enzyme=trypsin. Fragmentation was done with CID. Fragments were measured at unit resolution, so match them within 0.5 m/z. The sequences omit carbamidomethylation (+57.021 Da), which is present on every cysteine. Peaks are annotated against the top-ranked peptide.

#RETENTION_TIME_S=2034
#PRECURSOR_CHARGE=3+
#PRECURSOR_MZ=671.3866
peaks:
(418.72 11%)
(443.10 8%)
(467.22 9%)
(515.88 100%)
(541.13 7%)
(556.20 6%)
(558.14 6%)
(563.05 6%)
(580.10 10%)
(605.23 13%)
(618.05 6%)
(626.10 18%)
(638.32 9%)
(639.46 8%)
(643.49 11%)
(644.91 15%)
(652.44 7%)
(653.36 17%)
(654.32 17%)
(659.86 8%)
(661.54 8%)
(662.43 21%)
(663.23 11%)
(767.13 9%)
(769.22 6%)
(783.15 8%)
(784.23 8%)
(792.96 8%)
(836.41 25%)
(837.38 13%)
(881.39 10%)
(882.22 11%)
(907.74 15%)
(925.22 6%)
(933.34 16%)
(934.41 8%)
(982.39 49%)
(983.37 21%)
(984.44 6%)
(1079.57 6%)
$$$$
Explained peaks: 418.72 = y8^2+; 467.22 = y9^2+; 515.88 = y10^2+; 638.32 = y18^3+; 653.36 = b6; 792.96 = y15^2+; 836.41 = y8; 837.38 = y8 isotope; 907.74 = y17^2+; 933.34 = y9 or b18^2+; 982.39 = b9; 983.37 = b9 isotope; 1079.57 = b10
Sequences that fit: {"VVTKPKEEAPPPPVPEVAK": "90%"}
Elemental formula: C93H154N22O27 | Intensity explained: 54% | Backbone bonds with an ion: 7 of 18 | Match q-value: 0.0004 | Stretches of unproven order: T3-K4, P5-K6, E7-A9, P12-K19